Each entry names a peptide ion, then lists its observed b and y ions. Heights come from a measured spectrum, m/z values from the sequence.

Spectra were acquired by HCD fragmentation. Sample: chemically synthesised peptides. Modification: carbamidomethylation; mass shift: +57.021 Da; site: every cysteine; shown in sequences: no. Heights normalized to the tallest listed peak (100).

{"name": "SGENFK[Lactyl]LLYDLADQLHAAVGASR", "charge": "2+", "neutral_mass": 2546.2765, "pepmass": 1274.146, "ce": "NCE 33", "ms2": [[145.061, 4, "b_2"], [175.119, 13, "y_1"], [262.151, 12, "y_2"], [274.103, 12, "b_3"], [333.188, 6, "y_3"], [388.146, 23, "b_4"], [390.210, 62, "y_4"], [489.278, 31, "y_5"], [535.215, 50, "b_5"], [560.315, 52, "y_6"], [598.313, 1, "y_12++"], [631.352, 56, "y_7"], [654.855, 2, "y_13++"], [735.331, 31, "b_6"], [768.411, 67, "y_8"], [793.900, 3, "y_15++"], [848.415, 28, "b_7"], [850.442, 4, "y_16++"], [881.495, 26, "y_9"], [906.984, 2, "y_17++"], [961.499, 12, "b_8"], [1007.042, 3, "y_18++"], [1009.554, 93, "y_10"], [1080.576, 2, "y_19++"], [1124.562, 48, "b_9"], [1124.581, 48, "y_11"], [1195.618, 65, "y_12"], [1239.589, 4, "b_10"], [1308.702, 78, "y_13"], [1423.710, 79, "b_12"], [1423.729, 79, "y_14"], [1586.792, 100, "y_15"], [1699.876, 71, "y_16"], [1812.960, 39, "y_17"], [1916.939, 2, "b_16"], [1987.976, 1, "b_17"]]}

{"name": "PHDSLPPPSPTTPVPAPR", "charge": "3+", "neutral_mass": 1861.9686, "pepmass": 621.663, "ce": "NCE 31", "ms2": [[172.108, 3, "y_3++"], [175.119, 72, "y_1"], [220.634, 11, "y_4++"], [235.119, 40, "b_2"], [270.169, 1, "y_5++"], [275.635, 6, "b_5++"], [318.695, 8, "y_6++"], [324.161, 88, "b_6++"], [343.209, 12, "y_3"], [350.146, 22, "b_3"], [369.219, 4, "y_7++"], [372.687, 27, "b_7++"], [421.214, 15, "b_8++"], [440.262, 67, "y_4"], [464.730, 6, "b_9++"], [468.269, 19, "y_9++"], [539.330, 4, "y_5"], [550.262, 67, "b_5"], [563.780, 16, "b_11++"], [608.838, 31, "y_12++"], [636.383, 100, "y_6"], [647.315, 48, "b_6"], [657.364, 12, "y_13++"], [737.430, 30, "y_7"], [744.367, 6, "b_7"], [757.422, 1, "y_15++"], [838.478, 24, "y_8"], [883.465, 4, "y_17++"], [928.452, 31, "b_9"], [935.531, 54, "y_9"], [1022.563, 21, "y_10"], [1119.616, 8, "y_11"], [1227.600, 5, "b_12"]]}

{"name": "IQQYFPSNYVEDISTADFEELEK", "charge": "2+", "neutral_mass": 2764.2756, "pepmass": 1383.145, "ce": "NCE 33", "ms2": [[147.113, 8, "y_1"], [242.150, 79, "b_2"], [276.155, 11, "y_2"], [370.208, 100, "b_3"], [389.239, 13, "y_3"], [518.282, 27, "y_4"], [533.272, 31, "b_4"], [647.325, 18, "y_5"], [680.340, 15, "b_5"], [794.393, 39, "y_6"], [909.420, 27, "y_7"], [980.457, 23, "y_8"], [1043.479, 7, "y_18++"], [1081.505, 23, "y_9"], [1168.537, 60, "y_10"], [1281.621, 19, "y_11"], [1396.648, 18, "y_12"], [1525.690, 34, "y_13"], [1624.759, 18, "y_14"], [1787.822, 7, "y_15"]]}